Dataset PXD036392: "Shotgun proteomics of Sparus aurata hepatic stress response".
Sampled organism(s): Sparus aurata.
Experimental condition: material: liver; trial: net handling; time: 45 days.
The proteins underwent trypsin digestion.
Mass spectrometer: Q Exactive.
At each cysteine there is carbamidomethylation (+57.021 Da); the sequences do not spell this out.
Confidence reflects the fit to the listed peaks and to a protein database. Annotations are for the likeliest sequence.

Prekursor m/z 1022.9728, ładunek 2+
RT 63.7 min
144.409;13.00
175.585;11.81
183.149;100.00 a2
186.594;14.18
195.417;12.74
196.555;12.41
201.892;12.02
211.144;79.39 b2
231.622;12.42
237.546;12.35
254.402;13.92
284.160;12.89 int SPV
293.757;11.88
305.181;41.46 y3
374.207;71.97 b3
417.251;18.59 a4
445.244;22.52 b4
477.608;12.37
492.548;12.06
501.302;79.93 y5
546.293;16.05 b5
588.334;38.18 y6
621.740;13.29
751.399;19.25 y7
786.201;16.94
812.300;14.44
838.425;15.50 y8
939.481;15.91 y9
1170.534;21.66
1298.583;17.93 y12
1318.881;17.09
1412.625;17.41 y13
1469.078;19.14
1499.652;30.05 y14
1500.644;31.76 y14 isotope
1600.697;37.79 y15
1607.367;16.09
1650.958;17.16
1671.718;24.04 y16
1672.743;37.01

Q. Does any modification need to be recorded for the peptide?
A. Negative.

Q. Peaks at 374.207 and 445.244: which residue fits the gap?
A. They sit 71.037 apart, and that matches alanine (A) (residue mass 71.037).

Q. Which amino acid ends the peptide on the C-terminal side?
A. K, that is, lysine.

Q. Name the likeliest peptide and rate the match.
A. PLYATSNEDDTSYSPVSAK
Probability correct: 99%

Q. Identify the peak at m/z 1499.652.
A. m/z 1499.652 = y14; the last 14 residues (SNEDDTSYSPVSAK), charge 1+.

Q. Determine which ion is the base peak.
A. The m/z 183.149 peak is a2, meaning the first 2 residues (PL), charge 1+, minus CO.

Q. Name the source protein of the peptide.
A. Lysosome membrane protein 2-like (LOC115592573, A0A671V3F1), residues 480 to 498.